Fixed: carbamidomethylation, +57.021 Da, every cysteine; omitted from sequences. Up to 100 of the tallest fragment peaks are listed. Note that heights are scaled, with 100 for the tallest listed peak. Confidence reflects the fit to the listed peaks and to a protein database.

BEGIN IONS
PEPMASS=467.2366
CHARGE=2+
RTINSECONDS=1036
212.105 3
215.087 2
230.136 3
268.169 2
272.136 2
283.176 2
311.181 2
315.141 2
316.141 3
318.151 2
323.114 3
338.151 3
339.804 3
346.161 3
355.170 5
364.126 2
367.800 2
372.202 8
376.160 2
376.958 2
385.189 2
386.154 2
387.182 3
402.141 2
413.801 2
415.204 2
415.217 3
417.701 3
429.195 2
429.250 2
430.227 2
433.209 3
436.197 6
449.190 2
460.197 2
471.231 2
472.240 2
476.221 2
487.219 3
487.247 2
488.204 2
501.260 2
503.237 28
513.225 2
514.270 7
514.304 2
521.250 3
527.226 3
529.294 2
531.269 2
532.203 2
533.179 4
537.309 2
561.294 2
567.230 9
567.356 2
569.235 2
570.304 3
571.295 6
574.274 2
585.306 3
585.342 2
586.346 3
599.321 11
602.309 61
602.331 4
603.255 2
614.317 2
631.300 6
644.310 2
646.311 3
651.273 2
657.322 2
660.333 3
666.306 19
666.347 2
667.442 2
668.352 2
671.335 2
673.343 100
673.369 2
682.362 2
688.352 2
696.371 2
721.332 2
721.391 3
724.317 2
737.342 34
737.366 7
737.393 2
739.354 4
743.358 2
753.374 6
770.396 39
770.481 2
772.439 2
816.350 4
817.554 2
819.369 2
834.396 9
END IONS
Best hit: VPAVMM[+15.9949]NR - fairly high, 85%; or VPAVM[+15.9949]MNR - very low, 10%
Elemental formula: C38H68N12O11S2; Theoretical neutral mass: 932.4572 Da; Explained intensity: 55%; Bonds covered: 4 of 7; Order not fixed by the main ion series: V4-M5, M6-R8
Identified fragments under the best match: y6-CH4SO 673.34 | y5-CH4SO 602.31 | y7-CH4SO 770.40 | y6 737.34 | y4-CH4SO 503.24 | y5 666.31 | y7 834.40 | y3 436.20 | y7^2+ 417.70 | y2-NH3 272.14

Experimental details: Protein cleavage by trypsin. Data acquired on timsTOF Pro.